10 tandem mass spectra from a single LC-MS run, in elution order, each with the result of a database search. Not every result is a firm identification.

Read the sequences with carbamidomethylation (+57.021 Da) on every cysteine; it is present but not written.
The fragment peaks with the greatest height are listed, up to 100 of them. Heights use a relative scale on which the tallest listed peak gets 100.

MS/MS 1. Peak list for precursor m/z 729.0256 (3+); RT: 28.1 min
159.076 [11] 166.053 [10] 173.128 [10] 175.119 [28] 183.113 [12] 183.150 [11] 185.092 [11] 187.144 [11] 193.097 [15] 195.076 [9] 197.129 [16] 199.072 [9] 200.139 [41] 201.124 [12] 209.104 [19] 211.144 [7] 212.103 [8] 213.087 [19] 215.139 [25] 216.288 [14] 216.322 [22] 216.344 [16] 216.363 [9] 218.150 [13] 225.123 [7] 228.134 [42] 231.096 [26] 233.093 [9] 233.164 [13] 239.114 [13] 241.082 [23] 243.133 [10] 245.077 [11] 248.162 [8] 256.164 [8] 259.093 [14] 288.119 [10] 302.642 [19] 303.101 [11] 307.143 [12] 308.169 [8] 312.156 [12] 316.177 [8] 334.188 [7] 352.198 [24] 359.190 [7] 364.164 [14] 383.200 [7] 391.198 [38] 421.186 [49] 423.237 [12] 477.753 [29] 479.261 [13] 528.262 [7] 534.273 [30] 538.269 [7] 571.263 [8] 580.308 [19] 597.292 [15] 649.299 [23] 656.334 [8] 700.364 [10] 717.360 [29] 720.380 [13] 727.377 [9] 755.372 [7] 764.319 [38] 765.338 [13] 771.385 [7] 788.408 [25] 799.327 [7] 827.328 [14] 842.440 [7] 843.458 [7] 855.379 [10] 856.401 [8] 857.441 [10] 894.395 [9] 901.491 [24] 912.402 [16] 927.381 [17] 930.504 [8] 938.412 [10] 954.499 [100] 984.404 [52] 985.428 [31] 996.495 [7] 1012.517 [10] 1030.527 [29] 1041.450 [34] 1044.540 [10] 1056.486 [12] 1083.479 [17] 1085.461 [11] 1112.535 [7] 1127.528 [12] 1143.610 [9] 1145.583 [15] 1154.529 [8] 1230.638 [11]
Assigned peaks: y2 (218.150) | y4 (479.261) | y5 (580.308) | y6 (717.360) | y6++ (359.190) | y7 (788.408) | y8 (901.491) | y9 (1030.527) | y10 (1143.610) | b2 (215.139) | b3 (352.198) | b4 (423.237) | b5 (538.269) | b9 (912.402) | b10 (1041.450) | b11 (1154.529) | y2-H2O (200.139) | y2-NH3 (201.124) | y7-NH3 (771.385) | y9-H2O (1012.517) | b2-H2O (197.129) | b3-H2O (334.188) | b8-H2O (765.338) | b9-H2O (894.395) | a2 (187.144)
First choice: LTHADGSTEEIELAHTFNAK picked at isotope +1 - near certain
Modifications: none; Monoisotopic mass: 2183.0495 Da; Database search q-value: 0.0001; Observed mass: 2184.055 Da (M+1 peak)

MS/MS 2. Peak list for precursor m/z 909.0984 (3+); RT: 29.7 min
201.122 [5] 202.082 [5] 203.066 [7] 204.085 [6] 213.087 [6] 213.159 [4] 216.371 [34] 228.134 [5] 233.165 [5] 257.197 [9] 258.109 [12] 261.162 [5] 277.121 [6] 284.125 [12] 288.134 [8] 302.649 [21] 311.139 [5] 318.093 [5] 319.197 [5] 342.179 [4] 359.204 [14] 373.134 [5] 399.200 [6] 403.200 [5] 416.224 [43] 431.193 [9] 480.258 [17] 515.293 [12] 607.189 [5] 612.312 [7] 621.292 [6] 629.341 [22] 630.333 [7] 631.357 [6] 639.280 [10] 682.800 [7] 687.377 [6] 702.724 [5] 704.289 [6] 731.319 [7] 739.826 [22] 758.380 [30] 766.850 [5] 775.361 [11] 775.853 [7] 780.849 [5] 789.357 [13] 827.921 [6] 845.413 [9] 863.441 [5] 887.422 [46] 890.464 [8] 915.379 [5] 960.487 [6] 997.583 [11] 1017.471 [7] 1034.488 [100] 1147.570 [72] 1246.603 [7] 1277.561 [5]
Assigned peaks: y3 (359.204) | y4 (416.224) | y5 (515.293) | y6 (629.341) | y7 (758.380) | y8 (887.422) | y9 (1034.488) | y10 (1147.570) | b2 (257.197) | b6 (687.377) | b9 (960.487) | b12 (1277.561) | b12++ (639.280) | b13++ (682.800) | b14++ (739.826) | b15++ (789.357) | y3-NH3 (342.179) | y4-NH3 (399.200) | y6-NH3 (612.312) | y9-NH3 (1017.471) | b14-NH3++ (731.319) | b15-NH3++ (780.849) | SN internal (202.082) | SD internal (203.066) | PD internal (213.087) | VI internal (213.159) | PDA internal (284.125) | DSD internal (318.093) | EEN internal (373.134) | PDAF internal (431.193)
First choice: KKPDAFASDSDDSNVIFEENVGPSR picked at isotope +1 - near certain
Modifications: none; Monoisotopic mass: 2723.2675 Da; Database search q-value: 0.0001; Observed mass: 2724.273 Da (M+1 peak)

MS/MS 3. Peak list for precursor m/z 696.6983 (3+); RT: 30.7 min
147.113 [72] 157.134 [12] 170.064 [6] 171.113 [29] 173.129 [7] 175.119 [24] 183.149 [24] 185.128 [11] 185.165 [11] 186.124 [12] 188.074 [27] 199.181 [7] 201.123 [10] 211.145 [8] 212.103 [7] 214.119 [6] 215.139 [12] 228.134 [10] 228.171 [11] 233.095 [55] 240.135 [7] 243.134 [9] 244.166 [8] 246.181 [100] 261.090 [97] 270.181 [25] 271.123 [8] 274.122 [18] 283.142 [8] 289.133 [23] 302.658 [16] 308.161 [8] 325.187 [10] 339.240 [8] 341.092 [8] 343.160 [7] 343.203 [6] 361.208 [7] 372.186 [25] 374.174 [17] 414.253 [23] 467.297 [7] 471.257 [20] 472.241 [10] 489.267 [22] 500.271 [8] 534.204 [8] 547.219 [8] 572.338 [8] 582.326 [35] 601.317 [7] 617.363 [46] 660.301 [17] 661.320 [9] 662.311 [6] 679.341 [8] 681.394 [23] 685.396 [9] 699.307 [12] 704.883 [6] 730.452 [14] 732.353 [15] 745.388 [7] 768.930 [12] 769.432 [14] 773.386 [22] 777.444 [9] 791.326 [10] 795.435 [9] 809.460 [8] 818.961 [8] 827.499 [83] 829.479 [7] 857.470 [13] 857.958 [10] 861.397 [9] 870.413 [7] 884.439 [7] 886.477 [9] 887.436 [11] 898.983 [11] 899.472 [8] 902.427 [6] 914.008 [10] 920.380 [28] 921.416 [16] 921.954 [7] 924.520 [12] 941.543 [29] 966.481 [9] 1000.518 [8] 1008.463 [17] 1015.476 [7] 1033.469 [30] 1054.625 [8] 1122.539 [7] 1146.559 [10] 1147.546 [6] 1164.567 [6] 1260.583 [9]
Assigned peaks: y1 (147.113) | y2 (246.181) | y3 (361.208) | y4 (489.267) | y5 (617.363) | y6 (730.452) | y7 (827.499) | y7++ (414.253) | y8 (941.543) | y9 (1054.625) | y13++ (777.444) | y14++ (857.470) | y15++ (914.008) | b2 (261.090) | b3 (374.174) | b4 (534.204) | b7 (920.380) | b8 (1033.469) | b9 (1146.559) | b10 (1260.583) | y2-H2O (228.171) | y4-H2O (471.257) | y4-NH3 (472.241) | y8-NH3 (924.520) | y12-NH3++ (704.883) | y13-NH3++ (768.930) | a2 (233.095) | PI-CO internal (183.149) | PI internal (211.145) | NP internal (212.103) | EI-CO internal (215.139) | LN internal (228.134) | EI internal (243.134) | IC internal (274.122) | CK internal (289.133) | LNP internal (325.187) | PIK internal (339.240) | QDV internal (343.160) | KQD internal (372.186) | PIKQ internal (467.297) | KEEL internal (500.271) | CKEE internal (547.219) | PIKQD internal (582.326) | PIKQDV internal (681.394) | y13-NH3++ iso1 (769.432)
First choice: MEICKEELLNPIKQDVK picked at isotope +1 - near certain
Modifications: only the fixed ones; Monoisotopic mass: 2086.0802 Da; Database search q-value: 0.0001; Observed mass: 2087.073 Da (M+1 peak)

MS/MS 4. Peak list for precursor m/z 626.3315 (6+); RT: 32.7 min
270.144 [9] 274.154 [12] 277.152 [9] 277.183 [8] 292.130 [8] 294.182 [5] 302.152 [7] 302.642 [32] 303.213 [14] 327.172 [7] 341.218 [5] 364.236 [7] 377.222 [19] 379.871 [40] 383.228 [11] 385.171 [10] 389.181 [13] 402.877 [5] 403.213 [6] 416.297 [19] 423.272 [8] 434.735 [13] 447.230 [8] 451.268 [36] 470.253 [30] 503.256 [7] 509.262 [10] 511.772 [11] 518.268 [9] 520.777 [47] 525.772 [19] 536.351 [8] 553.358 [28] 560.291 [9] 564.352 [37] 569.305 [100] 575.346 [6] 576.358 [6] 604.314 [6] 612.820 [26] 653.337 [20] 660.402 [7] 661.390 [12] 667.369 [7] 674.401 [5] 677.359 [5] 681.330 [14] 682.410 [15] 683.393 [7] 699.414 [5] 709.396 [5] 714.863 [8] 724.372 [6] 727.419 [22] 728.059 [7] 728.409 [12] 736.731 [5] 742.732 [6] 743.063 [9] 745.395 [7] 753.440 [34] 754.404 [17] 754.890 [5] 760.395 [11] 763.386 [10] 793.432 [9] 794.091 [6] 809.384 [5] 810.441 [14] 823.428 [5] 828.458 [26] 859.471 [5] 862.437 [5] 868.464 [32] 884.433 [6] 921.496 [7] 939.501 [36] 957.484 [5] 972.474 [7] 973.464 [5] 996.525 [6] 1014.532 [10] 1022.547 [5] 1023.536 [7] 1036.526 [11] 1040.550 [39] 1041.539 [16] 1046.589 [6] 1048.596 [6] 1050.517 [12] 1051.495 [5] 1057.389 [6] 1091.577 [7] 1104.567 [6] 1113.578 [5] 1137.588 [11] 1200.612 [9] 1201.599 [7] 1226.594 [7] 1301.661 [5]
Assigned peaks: y2 (303.213) | y3 (416.297) | y4 (553.358) | y4++ (277.183) | y5 (682.410) | y6 (753.440) | y6++ (377.222) | y7 (868.464) | y7++ (434.735) | y8 (939.501) | y8++ (470.253) | y10 (1137.588) | y10++ (569.305) | y10+++ (379.871) | y11++ (612.820) | y13++ (714.863) | y14++ (763.386) | y14+++ (509.262) | y16++ (862.437) | y21+++ (745.395) | b4 (451.268) | b5 (564.352) | b6 (727.419) | b7 (828.458) | b9 (1040.550) | b9++ (520.777) | b11 (1226.594) | b14++ (823.428) | b18++ (1014.532) | b20++ (1113.578) | b20+++ (742.732) | b22+++ (794.091) | y8-H2O (921.496) | y9-NH3 (1023.536) | y10-H2O++ (560.291) | y11-NH3++ (604.314) | y12-H2O++ (677.359) | y14-NH3++ (754.890) | y19-NH3++ (996.525) | b6-H2O (709.396) | b7-H2O (810.441) | b9-H2O (1022.547) | b9-H2O++ (511.772) | b20-H2O++ (1104.567) | a4 (423.272) | a5 (536.351) | a6 (699.414) | APT internal (270.144) | LY internal (277.152) | GFS internal (292.130) | PGF internal (302.152) | LIH internal (364.236) | PTIA internal (383.228) | PTAD internal (385.171) | PGFS internal (389.181) | b20+++ iso1 (743.063)
First choice: SLIHLYTPDGEKYKPTIAPTPGFSPTADAEHLKR picked at isotope +2 - near certain
Modifications: none; Monoisotopic mass: 3749.9417 Da; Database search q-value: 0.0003; Observed mass: 3751.945 Da (M+2 peak)

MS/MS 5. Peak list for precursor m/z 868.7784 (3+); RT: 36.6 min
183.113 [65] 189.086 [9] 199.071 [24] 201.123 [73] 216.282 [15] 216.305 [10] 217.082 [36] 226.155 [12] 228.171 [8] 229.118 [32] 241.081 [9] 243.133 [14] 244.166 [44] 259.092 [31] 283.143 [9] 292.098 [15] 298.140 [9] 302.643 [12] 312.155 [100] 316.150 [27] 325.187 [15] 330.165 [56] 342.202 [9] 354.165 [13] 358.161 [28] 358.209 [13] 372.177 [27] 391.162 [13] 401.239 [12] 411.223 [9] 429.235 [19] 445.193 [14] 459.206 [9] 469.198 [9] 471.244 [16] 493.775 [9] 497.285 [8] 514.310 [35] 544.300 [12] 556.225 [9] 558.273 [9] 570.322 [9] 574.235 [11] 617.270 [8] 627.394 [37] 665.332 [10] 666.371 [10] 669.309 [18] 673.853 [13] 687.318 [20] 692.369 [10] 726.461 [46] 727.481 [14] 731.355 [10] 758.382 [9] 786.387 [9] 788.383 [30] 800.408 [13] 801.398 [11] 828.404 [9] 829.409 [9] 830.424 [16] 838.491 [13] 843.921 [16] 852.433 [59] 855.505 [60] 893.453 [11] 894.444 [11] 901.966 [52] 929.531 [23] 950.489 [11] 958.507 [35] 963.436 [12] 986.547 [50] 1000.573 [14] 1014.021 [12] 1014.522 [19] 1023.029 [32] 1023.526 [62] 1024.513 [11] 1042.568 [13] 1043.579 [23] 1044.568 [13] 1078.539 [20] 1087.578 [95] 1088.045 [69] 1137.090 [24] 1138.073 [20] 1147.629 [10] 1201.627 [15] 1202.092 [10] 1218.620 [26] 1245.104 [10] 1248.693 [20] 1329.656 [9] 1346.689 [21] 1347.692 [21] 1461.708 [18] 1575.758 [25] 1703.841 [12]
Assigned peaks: y2 (244.166) | y3 (358.209) | y4 (514.310) | y5 (627.394) | y6 (726.461) | y7 (855.505) | y8 (986.547) | y8++ (493.775) | y9 (1087.578) | y9++ (544.300) | y10 (1218.620) | y11 (1346.689) | y11++ (673.853) | y12 (1461.708) | y12++ (731.355) | y13 (1575.758) | y13++ (788.383) | y14 (1703.841) | y14++ (852.433) | y15++ (901.966) | y16++ (958.507) | y17++ (1023.029) | y19++ (1137.090) | b2 (201.123) | b3 (330.165) | b4 (429.235) | b5 (558.273) | b6 (687.318) | b7 (800.408) | y2-H2O (226.155) | y4-NH3 (497.285) | y11-NH3 (1329.656) | y11-NH3++ (665.332) | y14-NH3++ (843.921) | y15-NH3++ (893.453) | y17-H2O++ (1014.021) | y17-NH3++ (1014.522) | y18-H2O++ (1078.539) | b2-H2O (183.113) | b3-H2O (312.155) | b4-H2O (411.223) | b6-H2O (669.309) | a4 (401.239) | SE-CO internal (189.086) | SE-H2O internal (199.071) | SE internal (217.082) | VK internal (228.171) | EV internal (229.118) | EE-H2O internal (241.081) | EL internal (243.133) | EE internal (259.092) | SEV-H2O internal (298.140) | SEV internal (316.150) | ELV internal (342.202) | EEL-H2O internal (354.165) | EVE internal (358.161) | EEL internal (372.177) | SEVE internal (445.193) | VEEL internal (471.244) | y17++ iso1 (1023.526) | y11 iso1 (1347.692)
First choice: LSEVEELVKNDQMTMEVIRNPK picked at isotope +2 - near certain
Modifications: none; Monoisotopic mass: 2601.3142 Da; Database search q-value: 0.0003; Observed mass: 2603.313 Da (M+2 peak)

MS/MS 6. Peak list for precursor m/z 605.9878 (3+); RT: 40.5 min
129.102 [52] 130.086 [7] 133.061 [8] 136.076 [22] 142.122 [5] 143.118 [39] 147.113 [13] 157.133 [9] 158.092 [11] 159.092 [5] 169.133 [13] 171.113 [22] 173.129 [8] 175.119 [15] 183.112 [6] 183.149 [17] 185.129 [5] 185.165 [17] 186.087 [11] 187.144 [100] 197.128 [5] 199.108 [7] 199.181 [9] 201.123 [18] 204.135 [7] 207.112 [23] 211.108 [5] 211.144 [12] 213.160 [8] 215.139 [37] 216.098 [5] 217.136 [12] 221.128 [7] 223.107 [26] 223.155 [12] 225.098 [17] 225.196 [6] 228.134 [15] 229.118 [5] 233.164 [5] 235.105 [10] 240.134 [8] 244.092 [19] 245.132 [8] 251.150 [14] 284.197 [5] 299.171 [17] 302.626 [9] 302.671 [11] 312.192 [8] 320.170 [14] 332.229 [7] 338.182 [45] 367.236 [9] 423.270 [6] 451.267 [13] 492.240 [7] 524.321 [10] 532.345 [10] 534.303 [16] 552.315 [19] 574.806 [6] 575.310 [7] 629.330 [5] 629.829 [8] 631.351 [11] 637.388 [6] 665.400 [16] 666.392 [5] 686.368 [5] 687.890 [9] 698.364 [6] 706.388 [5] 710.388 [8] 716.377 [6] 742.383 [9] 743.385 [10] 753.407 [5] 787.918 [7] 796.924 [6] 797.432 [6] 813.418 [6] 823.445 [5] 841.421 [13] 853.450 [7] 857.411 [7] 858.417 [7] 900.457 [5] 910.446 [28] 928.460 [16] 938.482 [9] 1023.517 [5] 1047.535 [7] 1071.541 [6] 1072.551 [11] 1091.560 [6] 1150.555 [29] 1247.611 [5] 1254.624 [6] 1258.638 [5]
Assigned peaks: y1 (175.119) | y4 (492.240) | y6 (742.383) | y7 (857.411) | y9 (1071.541) | y11++ (629.330) | b2 (199.108) | b3 (312.192) | y1-NH3 (158.092) | a2 (171.113) | a3 (284.197) | y11++ iso1 (629.829) | y6 iso1 (743.385) | y7 iso1 (858.417) | y9 iso1 (1072.551)
First choice: TPLMLSVTLDHLESTR picked at isotope +3 - likely
Observed mass: 1814.942 Da (M+3 peak)

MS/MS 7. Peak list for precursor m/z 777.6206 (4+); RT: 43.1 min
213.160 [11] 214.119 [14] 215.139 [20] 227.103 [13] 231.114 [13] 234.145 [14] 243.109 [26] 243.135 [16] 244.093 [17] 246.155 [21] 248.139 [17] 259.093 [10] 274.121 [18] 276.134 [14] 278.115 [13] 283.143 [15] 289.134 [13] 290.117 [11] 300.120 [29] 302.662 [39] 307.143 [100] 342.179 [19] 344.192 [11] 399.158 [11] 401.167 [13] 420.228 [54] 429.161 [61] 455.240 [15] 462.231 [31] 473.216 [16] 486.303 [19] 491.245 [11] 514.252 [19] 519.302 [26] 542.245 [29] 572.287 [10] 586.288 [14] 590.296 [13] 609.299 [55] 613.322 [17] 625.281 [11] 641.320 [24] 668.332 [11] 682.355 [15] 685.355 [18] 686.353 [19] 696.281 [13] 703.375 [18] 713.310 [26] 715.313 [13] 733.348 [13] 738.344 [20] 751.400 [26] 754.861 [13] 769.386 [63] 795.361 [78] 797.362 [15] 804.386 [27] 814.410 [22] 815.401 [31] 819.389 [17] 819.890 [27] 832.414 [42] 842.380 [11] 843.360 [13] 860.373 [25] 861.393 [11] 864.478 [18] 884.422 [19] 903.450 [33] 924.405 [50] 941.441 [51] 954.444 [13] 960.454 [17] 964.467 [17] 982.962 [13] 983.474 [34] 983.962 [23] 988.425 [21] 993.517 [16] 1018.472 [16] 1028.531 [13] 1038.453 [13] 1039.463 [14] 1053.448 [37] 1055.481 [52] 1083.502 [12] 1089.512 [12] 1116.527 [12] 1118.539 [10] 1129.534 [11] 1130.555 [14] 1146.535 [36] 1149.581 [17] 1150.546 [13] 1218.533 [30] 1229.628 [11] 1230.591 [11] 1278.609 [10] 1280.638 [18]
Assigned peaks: y2 (307.143) | y3 (420.228) | y4 (519.302) | y5 (682.355) | y6 (769.386) | y7 (884.422) | y8 (941.441) | y9 (1055.481) | y10 (1218.533) | y18++ (1039.463) | b2 (214.119) | b3 (342.179) | b5 (590.296) | b6 (703.375) | b7 (832.414) | b9 (1028.531) | y2-H2O (289.134) | y2-NH3 (290.117) | y8-NH3 (924.405) | y9-NH3 (1038.453) | b5-H2O (572.287) | b6-H2O (685.355) | b6-NH3 (686.353) | b7-H2O (814.410) | b7-NH3 (815.401) | PSD internal (300.120) | PSDE internal (429.161) | PSDEI internal (542.245) | PVPSDE internal (625.281)
First choice: VNQFTLEPVPSDEIGNFYNGDSYVICK picked at isotope +2 - near certain
Modifications: only the fixed ones; Monoisotopic mass: 3104.4437 Da; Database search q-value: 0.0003; Observed mass: 3106.453 Da (M+2 peak)

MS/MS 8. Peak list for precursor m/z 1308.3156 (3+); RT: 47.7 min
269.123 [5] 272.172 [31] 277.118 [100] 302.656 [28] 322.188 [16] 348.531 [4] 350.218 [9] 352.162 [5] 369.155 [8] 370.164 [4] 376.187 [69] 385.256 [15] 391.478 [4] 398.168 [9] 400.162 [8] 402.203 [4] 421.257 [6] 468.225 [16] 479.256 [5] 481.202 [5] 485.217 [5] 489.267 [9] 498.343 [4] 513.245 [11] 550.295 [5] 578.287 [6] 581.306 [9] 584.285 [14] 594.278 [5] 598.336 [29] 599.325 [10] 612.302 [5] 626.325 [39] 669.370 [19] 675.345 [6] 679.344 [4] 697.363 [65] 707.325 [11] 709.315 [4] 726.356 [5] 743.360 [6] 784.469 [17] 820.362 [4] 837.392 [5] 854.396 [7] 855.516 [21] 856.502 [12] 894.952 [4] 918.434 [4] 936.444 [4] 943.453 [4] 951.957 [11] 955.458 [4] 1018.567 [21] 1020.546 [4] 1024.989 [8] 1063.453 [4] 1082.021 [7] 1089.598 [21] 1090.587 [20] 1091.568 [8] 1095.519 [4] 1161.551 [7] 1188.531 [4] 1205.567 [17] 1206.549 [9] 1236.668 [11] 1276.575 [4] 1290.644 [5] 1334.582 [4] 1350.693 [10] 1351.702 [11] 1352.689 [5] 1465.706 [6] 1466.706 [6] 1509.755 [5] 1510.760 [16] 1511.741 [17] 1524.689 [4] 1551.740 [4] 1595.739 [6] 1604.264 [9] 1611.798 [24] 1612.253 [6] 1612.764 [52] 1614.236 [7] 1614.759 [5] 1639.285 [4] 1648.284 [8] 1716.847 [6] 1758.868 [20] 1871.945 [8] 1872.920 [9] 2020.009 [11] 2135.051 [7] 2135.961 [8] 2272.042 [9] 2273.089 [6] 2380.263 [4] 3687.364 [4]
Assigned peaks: y2 (272.172) | y3 (385.256) | y4 (498.343) | y7 (784.469) | y8 (855.516) | y9 (1018.567) | y10 (1089.598) | y11 (1236.668) | y12 (1350.693) | y13 (1510.760) | y14 (1611.798) | y15 (1758.868) | y16 (1871.945) | y30++ (1716.847) | b2 (277.118) | b3 (376.187) | b4 (489.267) | b5 (626.325) | b6 (697.363) | b10 (1095.519) | b14 (1551.740) | b17++ (951.957) | b19++ (1082.021) | b28++ (1612.764) | b29++ (1648.284) | y28-NH3++ (1604.264) | b6-H2O (679.344) | b17-NH3++ (943.453) | b26-H2O++ (1524.689) | b29-H2O++ (1639.285) | a5 (598.336) | a6 (669.370) | IHA internal (322.188) | VIH internal (350.218) | VHD internal (352.162) | HDF internal (400.162) | VIHA internal (421.257) | HDFL internal (513.245) | y12 iso1 (1351.702)
First choice: FEVIHAPGN[Deamidated]ETLNQVHDFLFTCNFAYASAQILPR picked at isotope +2 - toss-up; FEVIHAPGNETLN[Deamidated]QVHDFLFTCNFAYASAQILPR picked at isotope +2 - long shot; FEVIHAPGNETLNQ[Deamidated]VHDFLFTCNFAYASAQILPR picked at isotope +2 - long shot
Observed mass: 3921.925 Da (M+2 peak)

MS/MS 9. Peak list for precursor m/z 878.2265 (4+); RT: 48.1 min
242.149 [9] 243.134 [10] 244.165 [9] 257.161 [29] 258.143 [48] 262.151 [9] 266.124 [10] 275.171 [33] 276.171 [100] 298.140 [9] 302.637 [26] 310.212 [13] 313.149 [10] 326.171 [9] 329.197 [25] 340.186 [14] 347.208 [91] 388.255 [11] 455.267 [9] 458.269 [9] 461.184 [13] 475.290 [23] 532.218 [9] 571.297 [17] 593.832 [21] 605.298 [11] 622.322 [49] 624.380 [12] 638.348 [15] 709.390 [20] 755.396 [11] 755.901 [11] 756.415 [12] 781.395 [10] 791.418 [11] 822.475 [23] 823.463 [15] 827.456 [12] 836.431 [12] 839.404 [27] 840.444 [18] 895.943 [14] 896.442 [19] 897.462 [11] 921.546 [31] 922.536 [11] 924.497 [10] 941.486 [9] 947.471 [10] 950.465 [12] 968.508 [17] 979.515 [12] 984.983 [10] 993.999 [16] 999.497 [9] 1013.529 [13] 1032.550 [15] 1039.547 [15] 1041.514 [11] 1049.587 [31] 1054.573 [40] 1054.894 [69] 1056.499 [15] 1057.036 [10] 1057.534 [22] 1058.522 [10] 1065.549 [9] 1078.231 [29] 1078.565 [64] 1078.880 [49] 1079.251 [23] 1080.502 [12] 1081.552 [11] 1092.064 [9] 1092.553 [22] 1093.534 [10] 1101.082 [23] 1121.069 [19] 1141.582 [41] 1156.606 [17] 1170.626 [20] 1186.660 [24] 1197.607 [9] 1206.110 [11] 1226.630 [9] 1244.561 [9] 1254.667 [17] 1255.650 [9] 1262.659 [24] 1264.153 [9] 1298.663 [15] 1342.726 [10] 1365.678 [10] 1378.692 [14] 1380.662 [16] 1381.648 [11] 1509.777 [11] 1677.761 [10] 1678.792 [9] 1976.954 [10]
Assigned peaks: y2 (275.171) | y3 (388.255) | y4 (475.290) | y5 (638.348) | y6 (709.390) | y7 (822.475) | y8 (921.546) | y9 (1049.587) | y10 (1186.660) | y10++ (593.832) | y12 (1342.726) | y24+++ (941.486) | y27+++ (1054.573) | y28+++ (1078.231) | b2 (276.171) | b3 (347.208) | b28+++ (1078.565) | y2-H2O (257.161) | y2-NH3 (258.143) | y4-NH3 (458.269) | y16-NH3++ (947.471) | b3-H2O (329.197) | APE internal (298.140) | PDL internal (326.171) | PEL internal (340.186)
First choice: FKAPELLFRPDLIGEEYFGVHQVLAYSIQK picked at isotope +2 - very likely
Modifications: none; Monoisotopic mass: 3506.8602 Da; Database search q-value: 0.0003; Observed mass: 3508.877 Da (M+2 peak)

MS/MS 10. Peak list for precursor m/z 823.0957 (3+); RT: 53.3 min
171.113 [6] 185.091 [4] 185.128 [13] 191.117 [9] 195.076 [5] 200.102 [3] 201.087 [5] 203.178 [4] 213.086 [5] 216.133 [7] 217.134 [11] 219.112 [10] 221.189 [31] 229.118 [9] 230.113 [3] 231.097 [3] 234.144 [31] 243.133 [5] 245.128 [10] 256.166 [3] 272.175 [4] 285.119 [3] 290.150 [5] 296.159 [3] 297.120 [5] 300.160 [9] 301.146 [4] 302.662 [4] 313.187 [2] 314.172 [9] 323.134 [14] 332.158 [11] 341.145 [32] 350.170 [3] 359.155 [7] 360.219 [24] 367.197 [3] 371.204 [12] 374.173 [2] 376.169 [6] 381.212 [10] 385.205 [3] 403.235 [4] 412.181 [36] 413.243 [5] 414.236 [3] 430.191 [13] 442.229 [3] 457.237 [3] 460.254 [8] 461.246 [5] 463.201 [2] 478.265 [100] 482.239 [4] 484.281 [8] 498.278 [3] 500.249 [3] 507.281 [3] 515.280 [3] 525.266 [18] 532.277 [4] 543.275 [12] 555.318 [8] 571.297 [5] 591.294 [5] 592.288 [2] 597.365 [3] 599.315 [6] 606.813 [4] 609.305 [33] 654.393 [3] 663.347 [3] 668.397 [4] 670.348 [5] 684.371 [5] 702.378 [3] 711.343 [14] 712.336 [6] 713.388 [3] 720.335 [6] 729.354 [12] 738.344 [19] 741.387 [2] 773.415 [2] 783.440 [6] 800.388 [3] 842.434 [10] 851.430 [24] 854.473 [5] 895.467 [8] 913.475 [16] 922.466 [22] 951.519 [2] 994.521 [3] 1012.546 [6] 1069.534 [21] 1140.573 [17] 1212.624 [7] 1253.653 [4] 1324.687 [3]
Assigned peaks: y2 (234.144) | y3 (381.212) | y4 (478.265) | y5 (609.305) | y6 (738.344) | y7 (851.430) | y8 (922.466) | y9 (1069.534) | y10 (1140.573) | y11 (1253.653) | y12 (1324.687) | b2 (231.097) | b3 (359.155) | b4 (430.191) | b5 (543.275) | b6 (729.354) | b7 (842.434) | b8 (913.475) | b9 (1012.546) | b11 (1212.624) | y2-H2O (216.133) | y4-H2O (460.254) | y5-H2O (591.294) | y6-H2O (720.335) | b2-H2O (213.086) | b3-H2O (341.145) | b4-H2O (412.181) | b5-H2O (525.266) | b6-H2O (711.343) | b8-H2O (895.467) | a5 (515.280) | AV internal (171.113) | AL internal (185.128) | AF-CO internal (191.117) | QA internal (200.102) | EA internal (201.087) | PF-CO internal (217.134) | AF internal (219.112) | VE internal (229.118) | TQ internal (230.113) | LE internal (243.133) | PF internal (245.128) | ALA internal (256.166) | AFA internal (290.150) | EAL-H2O internal (296.159) | QAL internal (313.187) | EAL internal (314.172) | PFS internal (332.158) | ALW internal (371.204) | LEM internal (374.173) | MPF internal (376.169) | EALA internal (385.205) | ALAF internal (403.235) | TQAL internal (414.236) | MPFS internal (463.201)
First choice: ETQALWLAVEALAFALEMPFSK picked at isotope +2 - near certain
Modifications: none; Monoisotopic mass: 2464.2712 Da; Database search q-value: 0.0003; Observed mass: 2466.265 Da (M+2 peak)

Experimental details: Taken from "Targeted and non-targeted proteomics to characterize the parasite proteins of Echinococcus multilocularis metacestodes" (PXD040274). The sample was taken from Echinococcus multilocularis. The study characterises the proteome of in vitro grown Echinococcus multilocularis metacestodes, comparing vesicle tissue, vesicle fluid and conditioned culture medium, plus vesicle fluid from infected mice, and uses targeted proteomics to follow uptake of HA-tagged antigen B subunits. Sample details: material: metacestode vesicle tissue; method: nanoLC C18, Q Exactive, data-dependent label-free. Protease used: trypsin. The experiment used HCD for fragmentation.